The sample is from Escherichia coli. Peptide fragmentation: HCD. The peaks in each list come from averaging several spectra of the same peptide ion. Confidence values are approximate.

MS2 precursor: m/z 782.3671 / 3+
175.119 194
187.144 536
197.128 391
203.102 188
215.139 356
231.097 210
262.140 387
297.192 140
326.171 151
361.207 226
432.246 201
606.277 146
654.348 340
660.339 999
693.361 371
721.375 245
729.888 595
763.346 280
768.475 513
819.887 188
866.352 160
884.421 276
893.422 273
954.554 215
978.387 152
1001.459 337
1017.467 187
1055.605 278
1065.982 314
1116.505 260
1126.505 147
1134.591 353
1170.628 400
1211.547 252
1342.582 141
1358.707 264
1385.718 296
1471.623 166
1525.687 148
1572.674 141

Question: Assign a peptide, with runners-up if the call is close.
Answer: ITESEFLWQH(+57.02)NQDPMAVDK (99%)

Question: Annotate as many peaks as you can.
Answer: y2 262.140, y3 361.207, y4 432.246, y6 660.339, y9 1017.467, y10 1211.547, y10++ 606.277, y12 1525.687, y12++ 763.346, y13++ 819.887, y14++ 893.422, y16++ 1001.459, y17++ 1065.982, y18++ 1116.505, b2 215.139, y14-H2O++ 884.421, b2-H2O 197.128, b3-H2O 326.171, a2 187.144, int. TE-CO 203.102, int. TE 231.097

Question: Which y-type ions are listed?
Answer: y2, y3, y4, y6, y9, y10, y12, y13, y14, y16, y17 and y18.

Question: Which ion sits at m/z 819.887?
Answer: m/z 819.887 is assigned as y13++, that is, the last 13 residues (LWQHNQDPMAVDK), charge 2+.

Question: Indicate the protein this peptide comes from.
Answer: Transaldolase B (talB, P0A870), residues 276 to 294.